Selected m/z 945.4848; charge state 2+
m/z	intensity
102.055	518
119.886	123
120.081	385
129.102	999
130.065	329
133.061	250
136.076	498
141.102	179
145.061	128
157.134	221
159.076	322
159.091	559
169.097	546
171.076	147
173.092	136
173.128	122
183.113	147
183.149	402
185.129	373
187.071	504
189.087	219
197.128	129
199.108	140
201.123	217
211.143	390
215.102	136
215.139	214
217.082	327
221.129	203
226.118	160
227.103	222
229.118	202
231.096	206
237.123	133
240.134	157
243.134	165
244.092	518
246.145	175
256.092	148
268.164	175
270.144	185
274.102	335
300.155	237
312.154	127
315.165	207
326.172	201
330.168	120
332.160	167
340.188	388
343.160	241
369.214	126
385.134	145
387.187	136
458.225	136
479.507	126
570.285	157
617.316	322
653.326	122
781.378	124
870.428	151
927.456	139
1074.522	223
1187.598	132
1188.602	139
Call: DAGVGGLTQAGFLSGELALN (very high, 99%)
Chemical formula: C82H132N22O29
Error: +1.1 ppm
Bond coverage: 10 of 19
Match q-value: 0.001
Taxon: Homo sapiens
Residues whose order the peaks leave open: D1-A2, G5-L7, T8-A10, S14-A18
Explained peaks: 102.055 = imm E | 244.092 = b3 | 187.071 = b2 | 120.081 = imm F | 274.102 = SGE internal | 159.076 = a2 | 133.061 = y1 | 343.160 = b4 | 300.155 = y3-NH3 | 1074.522 = b12 | 315.165 = a4 | 229.118 = y2-NH3 | 246.145 = y2 | 570.285 = b7 | 870.428 = b10 | 256.092 = SGE-H2O internal | 927.456 = b11 | 1188.602 = b13 isotope | 387.187 = LSGE internal | 1187.598 = b13 | 781.378 = b9-H2O | 653.326 = b8-H2O

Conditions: Sample from Homo sapiens. The digesting enzyme was trypsin. The mass spectrometer used was Q Exactive, with HCD as the fragmentation method.